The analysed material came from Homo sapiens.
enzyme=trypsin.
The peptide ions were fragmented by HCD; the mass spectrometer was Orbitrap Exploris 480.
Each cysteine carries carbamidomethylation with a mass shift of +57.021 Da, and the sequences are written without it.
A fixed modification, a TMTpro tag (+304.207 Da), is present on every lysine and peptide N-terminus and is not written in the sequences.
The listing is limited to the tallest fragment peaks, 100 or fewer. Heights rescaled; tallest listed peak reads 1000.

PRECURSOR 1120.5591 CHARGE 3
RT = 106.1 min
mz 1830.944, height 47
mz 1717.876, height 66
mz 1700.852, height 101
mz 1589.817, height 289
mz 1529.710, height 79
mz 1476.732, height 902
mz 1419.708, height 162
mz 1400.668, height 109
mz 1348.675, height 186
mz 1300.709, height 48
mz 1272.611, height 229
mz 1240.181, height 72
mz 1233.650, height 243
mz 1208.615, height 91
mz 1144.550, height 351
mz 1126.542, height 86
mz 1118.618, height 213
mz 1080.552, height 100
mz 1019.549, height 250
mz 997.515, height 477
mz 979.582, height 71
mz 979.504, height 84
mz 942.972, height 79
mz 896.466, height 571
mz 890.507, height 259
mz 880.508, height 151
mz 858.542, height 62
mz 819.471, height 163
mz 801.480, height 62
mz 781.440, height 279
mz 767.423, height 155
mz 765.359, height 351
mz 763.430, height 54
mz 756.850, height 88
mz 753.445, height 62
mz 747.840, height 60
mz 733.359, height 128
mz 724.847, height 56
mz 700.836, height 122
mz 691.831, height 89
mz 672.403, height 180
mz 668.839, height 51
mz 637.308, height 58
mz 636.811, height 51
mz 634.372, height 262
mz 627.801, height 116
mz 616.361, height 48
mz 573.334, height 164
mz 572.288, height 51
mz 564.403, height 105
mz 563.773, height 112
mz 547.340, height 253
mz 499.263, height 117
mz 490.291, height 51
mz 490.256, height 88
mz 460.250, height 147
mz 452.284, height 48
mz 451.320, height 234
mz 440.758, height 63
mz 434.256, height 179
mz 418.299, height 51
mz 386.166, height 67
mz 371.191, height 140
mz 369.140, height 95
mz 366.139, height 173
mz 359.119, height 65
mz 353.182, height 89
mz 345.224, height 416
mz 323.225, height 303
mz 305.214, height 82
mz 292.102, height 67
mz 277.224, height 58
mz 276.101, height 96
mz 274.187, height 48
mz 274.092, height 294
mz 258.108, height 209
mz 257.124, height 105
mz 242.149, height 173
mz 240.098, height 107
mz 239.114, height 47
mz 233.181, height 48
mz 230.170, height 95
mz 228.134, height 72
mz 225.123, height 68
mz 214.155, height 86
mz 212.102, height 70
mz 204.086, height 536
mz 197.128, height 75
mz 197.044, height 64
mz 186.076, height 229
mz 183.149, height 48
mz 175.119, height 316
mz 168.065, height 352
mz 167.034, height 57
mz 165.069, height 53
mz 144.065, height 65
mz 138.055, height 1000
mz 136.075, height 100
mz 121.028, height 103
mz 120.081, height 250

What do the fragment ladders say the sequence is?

Precursor m/z 1120.5591 at 3+ works out to 3358.655 Da neutral mass.

The y series goes from the C-terminus, and its starting value is water plus a proton (19.018):
y1 175.119: +156.101 = R
y2 274.187: +99.068 = V
y3 345.224: +71.037 = A
y4 460.250: +115.026 = D
y5 573.334: +113.084 = L/I
y6 672.403: +99.069 = V
y7 819.471: +147.068 = F
y8 890.507: +71.036 = A
y9 1019.549: +129.042 = E
y10 1118.618: +99.069 = V
y11 1233.650: +115.032 = D
y12 1348.675: +115.025 = D
y13 1419.708: +71.033 = A
y14 1476.732: +57.024 = G
y15 1589.817: +113.085 = L/I
y16 1717.876: +128.059 = Q
y17 1830.944: +113.068 = L/I
MH+ exceeds the last y ion by 1528.72, corresponding to a stretch of undetermined residues

b series (read from the N-terminus; start 1.007, a proton):
b1 434.256: +433.249 = E with the terminal +304.21
b2 547.340: +113.084 = L/I
b3 634.372: +87.032 = S
b4 781.440: +147.068 = F
b5 896.466: +115.026 = D
b6 997.515: +101.049 = T
b7 1144.550: +147.035 = M(+15.99)
b8 1272.611: +128.061 = Q
b9 1400.668: +128.057 = Q
b10 1529.710: +129.042 = E

Peptide: EISFDTM[Oxidation]QQELQIGADDVEAFVIDAVR | calculated mass: 3358.656 Da. Caveat: nothing in these steps tells L from I.

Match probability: 99%
Annotated peaks: 1476.732 = y14, 896.466 = b5, 997.515 = b6, 345.224 = y3, 1144.550 = b7, 175.119 = y1, 1589.817 = y15, 781.440 = b4, 634.372 = b3, 890.507 = y8, 547.340 = b2, 120.081 = imm(F), 1019.549 = y9, 1233.650 = y11, 1272.611 = b8, 1118.618 = y10, 258.108 = int(QE), 1348.675 = y12, 672.403 = y6, 434.256 = b1, 242.149 = int(LQ), 573.334 = y5, 819.471 = y7, 1419.708 = y13, 460.250 = y4, 371.191 = int(QEL), 1400.668 = b9, 240.098 = int(QE-H2O), 257.124 = int(QQ), 1700.852 = y16-NH3, 1080.552 = b7-CH4SO, 276.101 = int(M[Oxidation]Q), 1208.615 = b8-CH4SO, 353.182 = int(QEL-H2O), 1126.542 = b7-H2O, 214.155 = int(LQ-CO), 979.504 = b6-H2O, 305.214 = cleaved tag, 1529.710 = b10, 386.166 = int(QQE), 1717.876 = y16, 359.119 = int(GADD), 753.445 = a4, 763.430 = b4-H2O, 274.187 = y2, 616.361 = b3-H2O, 1830.944 = y17